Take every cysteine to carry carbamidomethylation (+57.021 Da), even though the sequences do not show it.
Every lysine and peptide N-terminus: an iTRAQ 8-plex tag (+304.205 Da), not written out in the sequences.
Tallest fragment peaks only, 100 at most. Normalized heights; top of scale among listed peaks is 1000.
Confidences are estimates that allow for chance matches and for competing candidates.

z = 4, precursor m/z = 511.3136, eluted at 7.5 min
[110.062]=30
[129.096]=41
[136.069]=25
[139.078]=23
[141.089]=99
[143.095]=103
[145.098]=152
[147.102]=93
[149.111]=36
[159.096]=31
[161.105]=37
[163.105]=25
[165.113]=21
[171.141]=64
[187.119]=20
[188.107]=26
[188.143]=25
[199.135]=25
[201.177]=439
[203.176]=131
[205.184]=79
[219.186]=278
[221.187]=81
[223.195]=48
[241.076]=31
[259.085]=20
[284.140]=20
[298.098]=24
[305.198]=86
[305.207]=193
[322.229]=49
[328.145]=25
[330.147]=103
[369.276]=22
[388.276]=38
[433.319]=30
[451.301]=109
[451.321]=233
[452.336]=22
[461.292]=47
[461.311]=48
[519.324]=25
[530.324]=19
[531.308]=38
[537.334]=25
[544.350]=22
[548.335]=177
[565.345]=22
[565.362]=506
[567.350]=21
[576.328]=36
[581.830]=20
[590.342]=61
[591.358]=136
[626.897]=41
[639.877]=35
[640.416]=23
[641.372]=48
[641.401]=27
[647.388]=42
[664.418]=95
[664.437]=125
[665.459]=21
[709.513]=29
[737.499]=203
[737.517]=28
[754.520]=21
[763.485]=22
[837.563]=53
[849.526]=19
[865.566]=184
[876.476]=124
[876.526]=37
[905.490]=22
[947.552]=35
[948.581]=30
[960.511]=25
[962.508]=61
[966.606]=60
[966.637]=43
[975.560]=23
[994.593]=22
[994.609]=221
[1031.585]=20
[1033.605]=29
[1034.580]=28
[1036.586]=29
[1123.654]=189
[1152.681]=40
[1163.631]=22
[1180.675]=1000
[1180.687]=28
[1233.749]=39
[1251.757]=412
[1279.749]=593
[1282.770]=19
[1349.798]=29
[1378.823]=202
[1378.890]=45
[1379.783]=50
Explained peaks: 451.32 -> y1 +K | 565.36 -> y2 +N | 664.44 -> y3 +V | 763.49 -> y4 +V | 737.52 -> b1 +K | 865.57 -> b2 +Q | 994.61 -> b3 +E | 1123.65 -> b4 +E | 1180.68 -> b5 +G | 1279.75 -> b6 +V | 1378.82 -> b7 +V | 548.34 -> y2-17 | 1031.59 -> y7-17 | 1163.63 -> b5-17 | 581.83 -> b5-18^2 | 709.51 -> a1 | 837.56 -> a2 | 966.61 -> a3 | 1152.68 -> a5 | 1251.76 -> a6
Best match: KQEEGVVVNK, probability 0.99
Modified residues: only the fixed ones
Elemental formula: C69[13C]21H156N23[15N]3O26
Calculated monoisotopic mass: 2041.2300 Da
Mass error: -2.3 ppm
Matched intensity: 48%
Backbone bonds with an ion: 9 of 9
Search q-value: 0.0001

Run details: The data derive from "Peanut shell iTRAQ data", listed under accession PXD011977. Material from Arachis hypogaea was analysed. Conditions of this sample: run type: fraction series; material: shell; extract: high-pH reversed-phase peptide fraction; itraq channels: mixed treatment conditions. Proteolysis was carried out with trypsin. The mass spectrometer used for acquisition was TripleTOF 5600.